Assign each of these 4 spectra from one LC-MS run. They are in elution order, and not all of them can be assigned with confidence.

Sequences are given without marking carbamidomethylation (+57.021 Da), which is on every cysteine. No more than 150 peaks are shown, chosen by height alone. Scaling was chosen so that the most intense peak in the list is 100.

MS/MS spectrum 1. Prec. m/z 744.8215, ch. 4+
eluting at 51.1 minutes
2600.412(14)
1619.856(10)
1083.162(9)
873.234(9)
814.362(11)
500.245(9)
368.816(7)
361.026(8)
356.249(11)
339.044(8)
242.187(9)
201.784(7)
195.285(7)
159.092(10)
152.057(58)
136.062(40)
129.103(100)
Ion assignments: none
First choice: no reliable match

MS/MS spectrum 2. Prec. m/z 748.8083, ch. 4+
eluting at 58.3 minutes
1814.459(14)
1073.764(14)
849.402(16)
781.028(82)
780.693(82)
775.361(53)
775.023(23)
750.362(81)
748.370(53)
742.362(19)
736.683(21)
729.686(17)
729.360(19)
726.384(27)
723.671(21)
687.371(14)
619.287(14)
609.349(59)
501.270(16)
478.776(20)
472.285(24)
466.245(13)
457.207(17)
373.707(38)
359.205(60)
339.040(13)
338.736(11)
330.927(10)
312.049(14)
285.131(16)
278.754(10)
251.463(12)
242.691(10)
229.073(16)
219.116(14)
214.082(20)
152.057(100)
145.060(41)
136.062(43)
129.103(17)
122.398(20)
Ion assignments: 359.205 (y3 +PSR); 472.285 (y4 +I); 609.349 (y5 +H); 373.707 (y6²⁺ +H); 478.776 (y8²⁺ +PI); 619.287 (y10²⁺ +NS(ph)); 775.361 (y13²⁺ +PSQ); 145.060 (b2 +SG); 726.384 (y13-H3PO4²⁺); 214.082 (b3-H3PO4); 457.207 (b6-H3PO4)
First choice: SGS(ph)GSVGNGSSRYS(ph)PSQNS(ph)PIHHIPSR, probability 20% / SGSGS(ph)VGNGSSRYS(ph)PSQNS(ph)PIHHIPSR, probability 15% / SGSGSVGNGSS(ph)RYS(ph)PSQNS(ph)PIHHIPSR, probability 10% / SGSGSVGNGS(ph)SRYS(ph)PSQNS(ph)PIHHIPSR, probability 10% / another sequence or form, probability 45%

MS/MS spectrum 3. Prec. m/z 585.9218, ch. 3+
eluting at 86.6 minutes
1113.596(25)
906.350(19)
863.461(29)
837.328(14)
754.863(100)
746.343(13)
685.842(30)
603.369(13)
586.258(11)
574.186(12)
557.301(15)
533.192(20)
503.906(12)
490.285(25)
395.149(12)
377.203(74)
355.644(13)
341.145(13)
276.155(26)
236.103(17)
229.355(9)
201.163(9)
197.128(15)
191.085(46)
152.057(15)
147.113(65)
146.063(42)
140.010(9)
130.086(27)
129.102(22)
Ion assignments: 147.113 (y1 +K); 276.155 (y2 +E); 377.203 (y3 +T); 490.285 (y4 +L); 603.369 (y5 +I); 863.461 (y7 +EM); 1113.596 (y9 +HI); 557.301 (y9²⁺); 685.842 (y11²⁺ +PC); 129.102 (y1-H2O); 130.086 (y1-NH3); 191.085 (a2); 395.149 (PCH internal)
First choice: MSS(ph)PCHIEMILTEK, probability 75% / MS(ph)SPCHIEMILTEK, probability 25%
Protein: Large ribosomal subunit protein uL22 (RPL17, P18621); Organism: Homo sapiens

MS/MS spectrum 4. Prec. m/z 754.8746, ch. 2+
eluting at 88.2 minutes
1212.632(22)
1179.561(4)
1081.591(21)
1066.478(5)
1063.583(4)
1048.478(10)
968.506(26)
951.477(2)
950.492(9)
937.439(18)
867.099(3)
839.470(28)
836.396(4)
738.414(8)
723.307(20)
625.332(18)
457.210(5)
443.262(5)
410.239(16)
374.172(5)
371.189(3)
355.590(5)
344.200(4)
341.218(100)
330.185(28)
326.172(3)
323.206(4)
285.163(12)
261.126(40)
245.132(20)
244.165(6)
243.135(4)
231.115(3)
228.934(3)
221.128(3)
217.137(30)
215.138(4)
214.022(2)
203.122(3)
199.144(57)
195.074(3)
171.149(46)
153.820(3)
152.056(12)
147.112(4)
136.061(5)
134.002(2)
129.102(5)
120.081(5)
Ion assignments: 147.112 (y1 +K); 244.165 (y2 +P); 341.218 (y3 +P); 723.307 (y6 +SQS(ph)); 836.396 (y7 +L); 937.439 (y8 +T); 1066.478 (y9 +E); 1179.561 (y10 +L); 199.144 (b2 +VV); 330.185 (b3 +M); 443.262 (b4 +L); 129.102 (y1-H2O); 323.206 (y3-H2O); 410.239 (y4-H3PO4); 625.332 (y6-H3PO4); 738.414 (y7-H3PO4); 839.470 (y8-H3PO4); 968.506 (y9-H3PO4); 1048.478 (y9-H2O); 1081.591 (y10-H3PO4); 1212.632 (y11-H3PO4); 171.149 (a2); 203.122 (VM-CO internal); 215.138 (TL internal); 217.137 (ML-CO internal); 231.115 (VM internal); 243.135 (LE internal); 245.132 (ML internal); 344.200 (VML internal); 374.172 (MLE internal)
First choice: VVMLETLSQS(ph)PPK, probability 98%
Mods: phosphorylation on S10; Monoisotopic mass: 1507.7357 Da; Protein: Poly(rC)-binding protein 2 (PCBP2, Q15366); Organism: Homo sapiens

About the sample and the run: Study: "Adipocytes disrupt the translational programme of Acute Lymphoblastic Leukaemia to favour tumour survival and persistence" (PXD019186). Sample organism: Homo sapiens. The study asks how bone marrow adipocytes change the signalling of acute lymphoblastic leukaemia cells. Nalm-6 cells were co-cultured with 3T3-L1 adipocytes or pre-adipocytes for 24 or 72 h, then profiled by label-free phosphoproteomics. There were two biological replicates per condition, each injected twice. Experimental condition: strain: Nalm-6; material: leukaemia cells isolated from co-culture; health: acute lymphoblastic leukaemia; medium: RPMI 1640 with 10% FBS; extract: phosphopeptides (TiO2 enrichment). Cleaved with trypsin. MS used: Q Exactive.